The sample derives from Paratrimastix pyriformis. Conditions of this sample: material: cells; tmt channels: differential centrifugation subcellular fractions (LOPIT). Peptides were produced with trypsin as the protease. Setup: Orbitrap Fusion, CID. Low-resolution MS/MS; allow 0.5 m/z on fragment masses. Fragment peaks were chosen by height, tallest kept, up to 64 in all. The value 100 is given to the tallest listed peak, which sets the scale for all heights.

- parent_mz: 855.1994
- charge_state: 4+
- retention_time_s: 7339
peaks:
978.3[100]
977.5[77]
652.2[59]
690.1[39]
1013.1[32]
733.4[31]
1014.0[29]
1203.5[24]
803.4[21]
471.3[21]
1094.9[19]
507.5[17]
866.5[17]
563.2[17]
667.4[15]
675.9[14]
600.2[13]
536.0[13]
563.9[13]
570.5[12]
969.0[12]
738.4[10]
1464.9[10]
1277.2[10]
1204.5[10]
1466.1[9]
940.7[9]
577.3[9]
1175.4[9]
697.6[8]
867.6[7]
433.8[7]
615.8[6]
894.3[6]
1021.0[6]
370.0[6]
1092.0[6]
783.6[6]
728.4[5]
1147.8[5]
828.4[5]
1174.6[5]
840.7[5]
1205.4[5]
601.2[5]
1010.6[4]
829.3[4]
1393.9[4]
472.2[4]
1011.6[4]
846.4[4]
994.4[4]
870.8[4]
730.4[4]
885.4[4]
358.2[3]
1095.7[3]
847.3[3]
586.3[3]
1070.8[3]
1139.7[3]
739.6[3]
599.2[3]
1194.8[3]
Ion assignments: 600.2 is y5, 563.2 is y8(2+), 690.1 is y11(2+), 733.4 is y12(2+), 828.4 is y13(2+), 885.4 is y14(2+), 977.5 is y16(2+), 652.2 is y16(3+), 1013.1 is y17(2+), 675.9 is y17(3+), 1094.9 is y18(2+), 1174.6 is y19(2+), 1203.5 is y20(2+), 358.2 is b2, 471.3 is b3, 667.4 is b5, 738.4 is b6, 866.5 is b7, 507.5 is b8(2+), 536.0 is b9(2+), 697.6 is b11(2+), 1010.6 is y7-H2O, 472.2 is b3 iso1, 601.2 is y5 iso1, 867.6 is b7 iso1
Ranking:
- [TMT6plex]-GAIPVAQFGC[Carbamidomethyl]YAPSNW[Trp->Kynurenin]SPGVPAK[TMT6plex]PNVDR: probable, 90%
Formula: C148[13C]8H239N39[15N]2O43S
Monoisotopic mass: 3416.7705 Da
Explained intensity: 56%
Backbone bonds with an ion: 16 of 27
Protein match: Kinesin-like protein (PAPYR_8701, A0ABQ8UFJ9)
Taxon: Paratrimastix pyriformis
Residues the ladder does not order: G1-A2, P4-V5, P13-S14, P18-V20, P21-K23, P24-R28